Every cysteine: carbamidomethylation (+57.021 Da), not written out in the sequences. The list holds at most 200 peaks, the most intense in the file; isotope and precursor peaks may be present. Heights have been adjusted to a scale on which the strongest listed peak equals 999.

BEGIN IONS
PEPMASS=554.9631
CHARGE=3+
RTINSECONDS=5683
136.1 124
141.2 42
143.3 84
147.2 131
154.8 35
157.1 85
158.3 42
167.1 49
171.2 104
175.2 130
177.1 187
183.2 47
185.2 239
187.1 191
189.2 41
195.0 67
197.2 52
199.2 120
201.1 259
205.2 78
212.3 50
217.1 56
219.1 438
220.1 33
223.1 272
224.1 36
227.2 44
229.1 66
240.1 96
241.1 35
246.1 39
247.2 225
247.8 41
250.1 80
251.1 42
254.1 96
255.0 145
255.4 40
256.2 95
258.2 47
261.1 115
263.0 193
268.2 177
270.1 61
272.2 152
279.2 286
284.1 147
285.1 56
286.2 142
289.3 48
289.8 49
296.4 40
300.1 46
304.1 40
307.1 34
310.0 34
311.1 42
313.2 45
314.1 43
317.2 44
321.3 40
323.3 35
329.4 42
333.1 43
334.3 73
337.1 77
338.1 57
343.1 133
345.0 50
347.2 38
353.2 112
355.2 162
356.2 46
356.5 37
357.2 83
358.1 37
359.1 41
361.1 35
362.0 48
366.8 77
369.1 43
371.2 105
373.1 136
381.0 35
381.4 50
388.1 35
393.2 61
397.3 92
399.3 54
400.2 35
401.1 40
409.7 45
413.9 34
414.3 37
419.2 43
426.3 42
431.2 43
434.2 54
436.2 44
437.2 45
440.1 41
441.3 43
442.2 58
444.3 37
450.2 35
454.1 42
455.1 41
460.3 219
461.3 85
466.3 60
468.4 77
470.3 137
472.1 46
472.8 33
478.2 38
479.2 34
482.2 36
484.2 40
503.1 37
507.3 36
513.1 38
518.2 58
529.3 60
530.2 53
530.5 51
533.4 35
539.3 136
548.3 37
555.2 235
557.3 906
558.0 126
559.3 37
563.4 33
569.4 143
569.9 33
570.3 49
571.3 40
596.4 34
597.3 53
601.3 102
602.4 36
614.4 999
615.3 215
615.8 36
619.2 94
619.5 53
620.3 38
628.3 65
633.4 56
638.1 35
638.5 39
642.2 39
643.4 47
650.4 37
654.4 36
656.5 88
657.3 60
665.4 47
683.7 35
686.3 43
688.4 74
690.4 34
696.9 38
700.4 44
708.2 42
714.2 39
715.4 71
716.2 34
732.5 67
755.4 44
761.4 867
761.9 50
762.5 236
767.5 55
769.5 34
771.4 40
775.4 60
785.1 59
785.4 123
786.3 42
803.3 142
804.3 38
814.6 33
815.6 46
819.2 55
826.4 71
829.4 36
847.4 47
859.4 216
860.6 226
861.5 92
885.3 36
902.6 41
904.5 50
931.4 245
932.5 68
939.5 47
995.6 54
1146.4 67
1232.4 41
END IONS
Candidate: VFSPSTIAVFGPSTPR
P(correct): 99%
Mods: none
Elemental formula: C77H119N19O22
Theoretical neutral mass: 1661.8777 Da
Precursor mass error: -6.1 ppm
Intensity explained: 35%
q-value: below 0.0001
Taxon: Prymnesium parvum
Measured neutral mass: 1661.867 Da
Residues the ladder does not order: V1-F2, S5-I7
Peak assignments:
ion	m/z
y1	175.2
y2	272.2
y3	373.1
y4	460.3
y5	557.3
y5²⁺	279.2
y6	614.4
y7	761.4
y8	860.6
y9	931.4
b2	247.2
b3	334.3
b4	431.2
b8	803.3
y1-H2O	157.1
y5-H2O	539.3
y13-H2O²⁺	656.5
b6-H2O	601.3
b8-H2O	785.4
a2	219.1
y4 isotope	461.3
y6 isotope	615.3
b8-H2O isotope	786.3
b8 isotope	804.3
y8 isotope	861.5
y9 isotope	932.5

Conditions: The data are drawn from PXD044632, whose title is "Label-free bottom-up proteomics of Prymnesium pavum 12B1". The material is from Prymnesium parvum. Experimental condition: strain: 12B1; material: lyophilized cell pellet; extract: tryptic peptides (urea/SDS lysate). Digestion protease: trypsin. For these measurements the instrument was Orbitrap Fusion and fragmentation was done by HCD. Fragment masses are of low resolution, good to about 0.5 m/z.